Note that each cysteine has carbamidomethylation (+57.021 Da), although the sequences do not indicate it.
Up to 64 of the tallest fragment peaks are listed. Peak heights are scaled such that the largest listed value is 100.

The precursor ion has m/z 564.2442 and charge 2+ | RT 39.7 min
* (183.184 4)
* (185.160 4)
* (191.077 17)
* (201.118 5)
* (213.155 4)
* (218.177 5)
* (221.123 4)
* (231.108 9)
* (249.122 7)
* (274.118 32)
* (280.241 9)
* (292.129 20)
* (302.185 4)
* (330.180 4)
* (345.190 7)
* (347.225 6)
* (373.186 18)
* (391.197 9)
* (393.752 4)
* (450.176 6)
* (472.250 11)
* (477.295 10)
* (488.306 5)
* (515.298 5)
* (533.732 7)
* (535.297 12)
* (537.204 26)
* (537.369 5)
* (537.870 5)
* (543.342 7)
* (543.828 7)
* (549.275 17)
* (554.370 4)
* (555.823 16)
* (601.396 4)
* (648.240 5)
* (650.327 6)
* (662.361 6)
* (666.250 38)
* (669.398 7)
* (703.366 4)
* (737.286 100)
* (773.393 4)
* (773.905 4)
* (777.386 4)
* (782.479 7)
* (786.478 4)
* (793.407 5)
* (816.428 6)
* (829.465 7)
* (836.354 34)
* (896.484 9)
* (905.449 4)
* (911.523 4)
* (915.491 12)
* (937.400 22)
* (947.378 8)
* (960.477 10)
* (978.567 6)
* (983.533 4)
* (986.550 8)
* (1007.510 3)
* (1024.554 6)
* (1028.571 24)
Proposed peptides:
1. [+43.0058]-FTVAESCDR (almost certain)
Modifications: carbamylation on the N-terminus
Chemical formula: C45H70N14O18S
Calculated monoisotopic mass: 1126.4713 Da
Precursor error: +2.2 ppm
Intensity explained: 46%
Backbone bonds with an ion: 6 of 8
Source protein: Transducin-like enhancer protein 3 (TLE3, Q04726)
Position in protein: 20-28
Precursor neutral mass: 1126.474 Da
Interpreted peaks: 450.176 is y3, 537.204 is y4, 666.250 is y5, 737.286 is y6, 836.354 is y7, 937.400 is y8, 292.129 is b2, 391.197 is b3, 648.240 is y5-H2O, 274.118 is b2-H2O, 373.186 is b3-H2O

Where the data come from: The biological source of the sample is Homo sapiens. Recorded for this sample: strain: BT-474; material: cultured breast cancer cells; extract: full proteome, hydrophilic strong anion exchange fractionation; fraction: 10. The protein sample was treated with trypsin for digestion. How were the ions fragmented? By HCD.